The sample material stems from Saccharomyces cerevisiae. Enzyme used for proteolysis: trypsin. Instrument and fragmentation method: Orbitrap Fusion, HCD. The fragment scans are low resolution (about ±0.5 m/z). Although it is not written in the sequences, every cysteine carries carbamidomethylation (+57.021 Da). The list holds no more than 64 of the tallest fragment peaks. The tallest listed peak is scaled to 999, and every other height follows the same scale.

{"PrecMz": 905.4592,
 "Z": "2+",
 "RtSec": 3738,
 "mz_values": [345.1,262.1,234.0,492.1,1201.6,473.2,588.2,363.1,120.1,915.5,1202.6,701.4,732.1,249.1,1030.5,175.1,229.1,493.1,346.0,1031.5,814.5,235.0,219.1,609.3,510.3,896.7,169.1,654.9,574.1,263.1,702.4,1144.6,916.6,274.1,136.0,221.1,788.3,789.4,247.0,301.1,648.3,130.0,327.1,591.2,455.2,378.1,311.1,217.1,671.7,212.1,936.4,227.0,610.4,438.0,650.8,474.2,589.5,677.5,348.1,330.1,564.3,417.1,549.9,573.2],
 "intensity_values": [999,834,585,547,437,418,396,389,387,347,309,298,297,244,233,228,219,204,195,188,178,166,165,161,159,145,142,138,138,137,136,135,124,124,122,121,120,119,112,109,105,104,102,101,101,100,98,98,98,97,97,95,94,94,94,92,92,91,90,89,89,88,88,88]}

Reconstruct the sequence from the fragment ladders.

The precursor ion at m/z 905.4592 carries charge 2+, so its neutral mass is 1808.904 Da.

y fragments, read from the C-terminus, starting with one water and one proton (19.018):
y1 175.1: +156.1 = R
y2 274.1: +99.0 = V
y4 473.2: +199.1 = perhaps A + K/Q (order unknown)
y5 588.2: +115.0 = D
y6 701.4: +113.2 = L/I
y7 814.5: +113.1 = L/I
y8 915.5: +101.0 = T
y9 1030.5: +115.0 = D
y10 1144.6: +114.1 = N
y11 1201.6: +57.0 = G
From: last y ion; to: whole peptide (MH+); difference: 608.3 = an unread stretch

b series (read from the N-terminus; start 1.007, a proton):
b2 262.1: +261.1 = perhaps C(+57.02) + T, or F + N, or M(+15.99) + N (order unknown)
b3 363.1: +101.0 = T
b4 510.3: +147.2 = F
b5 609.3: +99.0 = V

Combined: <gap 261.1>TFVGNDTLLD<gap 199.1>VR. These steps give only the mass of each gap. Mass does not tell L from I, so L stands for either.

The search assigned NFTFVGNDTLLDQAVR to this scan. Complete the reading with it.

NF accounts for the 261.1 gap (calc. 261.111).
QA accounts for the 199.1 gap (calc. 199.096).
Calculated mass 1808.906 Da; observed 1808.904 Da.

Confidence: firm, 99%
Peak assignments:
immonium F	120.1
y1	175.1
a2	234.0
b2	262.1
y2	274.1
y3-H2O	327.1
y3 or b3-H2O	345.1
b3	363.1
y4-H2O	455.2
y4	473.2
y4 iso1	474.2
b4-H2O	492.1
b4	510.3
y5	588.2
b5-H2O	591.2
b5	609.3
b6-H2O	648.3
y12^2	650.8
y6	701.4
y6 iso1	702.4
y7	814.5
y8	915.5
y8 iso1	916.6
y9	1030.5
y9 iso1	1031.5
y10	1144.6
y11	1201.6
y11 iso1	1202.6